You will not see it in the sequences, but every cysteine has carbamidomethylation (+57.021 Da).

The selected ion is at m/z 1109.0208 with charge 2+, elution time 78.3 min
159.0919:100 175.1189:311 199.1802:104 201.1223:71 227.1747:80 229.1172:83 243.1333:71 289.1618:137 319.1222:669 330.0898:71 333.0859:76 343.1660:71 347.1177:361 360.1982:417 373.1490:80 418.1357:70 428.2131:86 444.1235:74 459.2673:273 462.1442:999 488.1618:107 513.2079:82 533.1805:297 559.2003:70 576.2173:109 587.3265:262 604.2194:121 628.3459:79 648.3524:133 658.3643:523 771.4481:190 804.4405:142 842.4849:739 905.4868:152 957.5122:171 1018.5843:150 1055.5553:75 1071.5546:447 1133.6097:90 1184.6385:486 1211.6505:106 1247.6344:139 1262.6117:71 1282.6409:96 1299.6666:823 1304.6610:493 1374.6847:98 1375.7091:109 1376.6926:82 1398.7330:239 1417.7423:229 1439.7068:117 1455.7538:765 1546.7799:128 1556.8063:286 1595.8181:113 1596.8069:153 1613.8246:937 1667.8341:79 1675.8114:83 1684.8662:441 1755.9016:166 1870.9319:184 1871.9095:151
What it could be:
* CWDAAGTGVDINDALAQVANR (prob. 0.99)
PTMs: only the fixed ones; Error: -0.4 ppm; Matched intensity: 75%; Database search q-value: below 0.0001; From protein: Microtubule-associated protein futsch (DPMN_103399, A0A9D4H9P8); Location: 3-23; Species: Dreissena polymorpha; Neutral mass: 2216.027 Da; Order taken from the database: C1-W2
Peak assignments:
mz,ion
462.1442,b3
1613.8246,y16
1299.6666,y12
1455.7538,y14
842.4849,y8
319.1222,a2
658.3643,y6
1184.6385,y11
1071.5546,y10
1684.8662,y17
360.1982,y3
347.1177,b2
175.1189,y1
533.1805,b4
1556.8063,y15
459.2673,y4
587.3265,y5
1398.7330,y13
771.4481,y7
1870.9319,y19
957.5122,y9
1755.9016,y18
1596.8069,y16-NH3
289.1618,y2
604.2194,b5
1595.8181,y16-H2O
159.0919,imm W
1282.6409,y12-NH3
229.1172,int(DI)
373.1490,int(WDA)
1667.8341,y17-NH3
201.1223,int(DI-CO)

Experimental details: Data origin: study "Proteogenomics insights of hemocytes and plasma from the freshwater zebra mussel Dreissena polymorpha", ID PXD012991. Organism: Dreissena polymorpha. Proteogenomic study of zebra mussel hemolymph combining RNA-seq-derived protein databases with shotgun proteomics to discover immune proteins in hemocytes and plasma. Four hemolymph-derived protein samples were analysed. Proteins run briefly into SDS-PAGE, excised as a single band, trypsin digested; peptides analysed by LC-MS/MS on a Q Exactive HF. The digest was prepared with trypsin.